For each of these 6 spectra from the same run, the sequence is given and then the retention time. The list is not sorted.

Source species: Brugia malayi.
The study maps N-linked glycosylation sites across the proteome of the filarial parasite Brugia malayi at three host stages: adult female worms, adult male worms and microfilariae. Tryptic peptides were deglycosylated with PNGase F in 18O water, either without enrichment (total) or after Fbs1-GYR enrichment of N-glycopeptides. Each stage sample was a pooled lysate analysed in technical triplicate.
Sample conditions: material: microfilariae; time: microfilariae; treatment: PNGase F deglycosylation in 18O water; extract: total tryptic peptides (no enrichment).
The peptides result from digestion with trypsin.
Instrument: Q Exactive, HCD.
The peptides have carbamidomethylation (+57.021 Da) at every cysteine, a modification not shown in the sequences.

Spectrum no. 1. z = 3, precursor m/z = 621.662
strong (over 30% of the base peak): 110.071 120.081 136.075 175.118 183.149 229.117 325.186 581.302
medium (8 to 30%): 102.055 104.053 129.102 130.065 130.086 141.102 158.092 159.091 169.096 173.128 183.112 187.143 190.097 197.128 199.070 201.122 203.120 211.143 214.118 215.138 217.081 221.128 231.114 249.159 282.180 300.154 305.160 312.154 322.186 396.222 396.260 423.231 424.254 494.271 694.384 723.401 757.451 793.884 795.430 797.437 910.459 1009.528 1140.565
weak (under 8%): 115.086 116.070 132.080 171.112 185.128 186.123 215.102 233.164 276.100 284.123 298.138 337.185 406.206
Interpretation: IDAPLNVMVDTLSATFR
Probability: 0.99
Assigned peaks: {"104.053": "imm M", "120.081": "imm F", "141.102": "internal AP-CO", "158.092": "y1-NH3+", "169.096": "internal AP", "175.118": "y1+", "183.149": "internal PL-CO", "186.123": "internal NV-CO", "187.143": "internal TL-CO", "197.128": "internal TL-H2O", "199.070": "internal DT-H2O", "201.122": "a2+", "203.120": "internal VM-CO", "211.143": "internal PL", "214.118": "internal NV", "215.102": "internal VD", "215.138": "internal TL", "217.081": "internal DT", "229.117": "b2+", "231.114": "internal VM", "282.180": "internal APL", "284.123": "internal DAP", "300.154": "b3+", "305.160": "y2-NH3+", "322.186": "y2+", "325.186": "internal PLN", "396.222": "internal APLN", "406.206": "y3-NH3+", "423.231": "y3+", "424.254": "internal PLNV", "494.271": "y4+", "581.302": "y5+", "694.384": "y6+", "723.401": "b7+", "795.430": "y7+", "910.459": "y8+", "1009.528": "y9+", "1140.565": "y10+"}
Retention time: 155.2 min

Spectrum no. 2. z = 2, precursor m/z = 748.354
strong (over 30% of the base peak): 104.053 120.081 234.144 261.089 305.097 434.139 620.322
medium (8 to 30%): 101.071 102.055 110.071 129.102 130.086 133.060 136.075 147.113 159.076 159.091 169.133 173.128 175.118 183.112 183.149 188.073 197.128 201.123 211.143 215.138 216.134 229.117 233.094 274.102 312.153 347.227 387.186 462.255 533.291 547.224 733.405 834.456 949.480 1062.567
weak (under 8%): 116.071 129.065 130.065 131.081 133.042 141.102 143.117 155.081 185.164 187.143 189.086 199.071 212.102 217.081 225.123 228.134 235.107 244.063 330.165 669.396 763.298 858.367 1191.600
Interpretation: [Acetyl]-MMELDTLSADISK
Probability: 0.99
Assigned peaks: {"102.055": "imm E", "104.053": "imm M", "129.102": "y1-H2O+", "130.086": "y1-NH3+", "131.081": "internal SA-CO", "147.113": "y1+", "159.076": "internal SA", "173.128": "internal LS-CO", "183.112": "internal LS-H2O", "187.143": "internal TL-CO", "189.086": "internal DT-CO", "197.128": "internal TL-H2O", "199.071": "internal DT-H2O", "201.123": "internal LS", "215.138": "internal TL", "216.134": "y2-H2O+", "217.081": "internal DT", "229.117": "internal LD", "233.094": "internal ME-CO", "234.144": "y2+", "261.089": "internal ME", "274.102": "internal SAD", "305.097": "b2+", "312.153": "internal LDT-H2O", "330.165": "internal LDT", "347.227": "y3+", "387.186": "internal LSAD", "434.139": "b3+", "462.255": "y4+", "533.291": "y5+", "547.224": "b4+", "620.322": "y6+", "733.405": "y7+", "763.298": "b6+", "834.456": "y8+", "858.367": "b7-H2O+", "949.480": "y9+", "1062.567": "y10+", "1191.600": "y11+"}
Retention time: 121.1 min

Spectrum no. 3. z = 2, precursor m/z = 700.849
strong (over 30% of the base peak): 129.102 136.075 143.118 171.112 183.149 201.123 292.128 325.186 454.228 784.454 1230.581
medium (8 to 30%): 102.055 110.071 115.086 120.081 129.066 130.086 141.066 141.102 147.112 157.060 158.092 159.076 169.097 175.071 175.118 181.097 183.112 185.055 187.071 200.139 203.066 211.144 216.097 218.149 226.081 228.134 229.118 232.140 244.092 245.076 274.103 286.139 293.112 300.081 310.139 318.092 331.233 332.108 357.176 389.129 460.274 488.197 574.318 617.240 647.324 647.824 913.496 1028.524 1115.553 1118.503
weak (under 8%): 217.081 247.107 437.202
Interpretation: VADSDEPLNEIAK
Probability: 0.99
Assigned peaks: {"102.055": "imm E", "129.102": "y1-H2O+", "130.086": "y1-NH3+", "143.118": "a2+", "147.112": "y1+", "171.112": "b2+", "200.139": "y2-H2O+", "201.123": "y2-NH3+", "218.149": "y2+", "274.103": "internal ADS", "286.139": "b3+", "300.081": "internal DSD-H2O", "318.092": "internal DSD", "325.186": "internal PLN", "331.233": "y3+", "332.108": "internal SDE", "357.176": "internal LNE", "389.129": "internal ADSD", "454.228": "internal EPLN", "460.274": "y4+", "488.197": "b5+", "574.318": "y5+", "617.240": "b6+", "784.454": "y7+", "913.496": "y8+", "1028.524": "y9+", "1115.553": "y10+", "1230.581": "y11+"}
Retention time: 52.8 min

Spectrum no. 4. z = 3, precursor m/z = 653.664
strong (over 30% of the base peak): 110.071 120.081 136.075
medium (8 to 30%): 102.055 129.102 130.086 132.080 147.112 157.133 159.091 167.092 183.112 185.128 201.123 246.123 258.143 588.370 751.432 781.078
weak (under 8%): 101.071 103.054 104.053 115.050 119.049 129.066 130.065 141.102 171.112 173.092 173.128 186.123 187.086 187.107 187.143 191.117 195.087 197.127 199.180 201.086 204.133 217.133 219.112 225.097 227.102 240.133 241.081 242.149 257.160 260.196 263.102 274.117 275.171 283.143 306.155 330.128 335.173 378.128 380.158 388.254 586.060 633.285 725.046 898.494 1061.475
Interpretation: IAAFDDVAEEFYSIIQK
Probability: 0.99
Assigned peaks: {"101.071": "imm Q", "102.055": "imm E", "120.081": "imm F", "129.102": "y1-H2O+", "130.086": "y1-NH3+", "136.075": "imm Y", "147.112": "y1+", "157.133": "a2+", "171.112": "internal VA", "173.092": "internal AE-CO", "173.128": "internal SI-CO", "183.112": "internal SI-H2O", "185.128": "b2+", "191.117": "internal AF-CO", "201.086": "internal AE", "201.123": "internal SI", "219.112": "internal AF", "242.149": "internal IQ", "257.160": "y2-H2O+", "258.143": "y2-NH3+", "263.102": "internal FD", "275.171": "y2+", "330.128": "internal DDV", "378.128": "internal FDD", "388.254": "y3+", "588.370": "y5+", "633.285": "b6+", "751.432": "y6+", "898.494": "y7+", "1061.475": "b10+"}
Retention time: 155.0 min

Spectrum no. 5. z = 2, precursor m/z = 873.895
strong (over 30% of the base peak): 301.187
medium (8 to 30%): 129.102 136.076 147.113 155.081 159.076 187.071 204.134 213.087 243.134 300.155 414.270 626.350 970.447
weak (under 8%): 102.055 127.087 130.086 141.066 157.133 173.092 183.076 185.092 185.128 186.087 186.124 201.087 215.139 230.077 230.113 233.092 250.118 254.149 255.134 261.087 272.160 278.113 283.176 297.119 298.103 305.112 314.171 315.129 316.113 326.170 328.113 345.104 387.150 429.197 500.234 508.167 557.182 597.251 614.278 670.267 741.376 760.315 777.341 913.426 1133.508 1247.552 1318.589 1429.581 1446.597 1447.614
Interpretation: DAIEANYGGDDPDLPGK
Probability: 0.99
Assigned peaks: {"102.055": "imm E", "127.087": "internal PG-CO", "129.102": "y1-H2O+", "130.086": "y1-NH3+", "136.076": "imm Y", "147.113": "y1+", "155.081": "internal PG", "157.133": "internal AI-CO", "159.076": "a2+", "173.092": "internal EA-CO", "183.076": "internal EA-H2O", "185.092": "internal DP-CO", "185.128": "internal AI", "186.087": "internal AN", "186.124": "y2-H2O+", "187.071": "b2+", "201.087": "internal EA", "204.134": "y2+", "213.087": "internal DP", "215.139": "internal IE-CO", "230.077": "internal GGD", "243.134": "internal IE", "250.118": "internal NY-CO", "272.160": "a3+", "278.113": "internal NY", "283.176": "y3-H2O+", "297.119": "internal EAN-H2O", "300.155": "b3+", "301.187": "y3+", "314.171": "internal AIE", "315.129": "internal EAN", "326.170": "internal PDL", "328.113": "internal DDP", "345.104": "internal GGDD", "414.270": "y4+", "429.197": "b4+", "500.234": "b5+", "597.251": "b6-NH3+", "614.278": "b6+", "626.350": "y6+", "741.376": "y7+", "760.315": "b7-NH3+", "777.341": "b7+", "913.426": "y9+", "970.447": "y10+", "1133.508": "y11+", "1247.552": "y12+", "1318.589": "y13+", "1429.581": "b14-NH3+", "1446.597": "b14+"}
Retention time: 60.8 min

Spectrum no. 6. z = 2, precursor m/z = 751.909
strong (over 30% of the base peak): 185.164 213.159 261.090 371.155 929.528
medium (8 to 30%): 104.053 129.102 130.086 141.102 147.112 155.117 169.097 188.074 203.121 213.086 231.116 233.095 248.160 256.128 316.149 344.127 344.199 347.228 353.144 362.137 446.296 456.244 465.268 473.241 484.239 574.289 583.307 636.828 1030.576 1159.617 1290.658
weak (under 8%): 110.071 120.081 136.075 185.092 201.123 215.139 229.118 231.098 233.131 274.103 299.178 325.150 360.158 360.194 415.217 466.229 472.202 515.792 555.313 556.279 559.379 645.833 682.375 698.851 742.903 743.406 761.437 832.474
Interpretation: IVMETPASDLVVTK
Probability: 0.99
Assigned peaks: {"104.053": "imm M", "129.102": "y1-H2O+", "130.086": "y1-NH3+", "141.102": "internal PA-CO", "147.112": "y1+", "169.097": "internal PA", "185.164": "a2+", "201.123": "internal VT", "203.121": "internal VM-CO", "213.086": "internal ET-H2O", "213.159": "b2+", "229.118": "internal DL", "231.098": "internal ET", "231.116": "internal VM", "233.095": "internal ME-CO", "248.160": "y2+", "256.128": "internal PAS", "261.090": "internal ME", "274.103": "internal ASD", "316.149": "internal SDL", "344.127": "internal MET-H2O", "344.199": "b3+", "347.228": "y3+", "360.158": "internal VME", "362.137": "internal MET", "371.155": "internal PASD", "415.217": "internal SDLV", "446.296": "y4+", "465.268": "y9++", "473.241": "b4+", "484.239": "internal PASDL", "515.792": "y10++", "556.279": "b5-H2O+", "559.379": "y5+", "574.289": "b5+", "583.307": "internal PASDLV", "636.828": "y12-H2O++", "645.833": "y12++", "742.903": "precursor-H2O++", "743.406": "precursor-H2O++ iso1", "761.437": "y7+", "832.474": "y8+", "929.528": "y9+", "1030.576": "y10+", "1159.617": "y11+", "1290.658": "y12+"}
Retention time: 72.4 min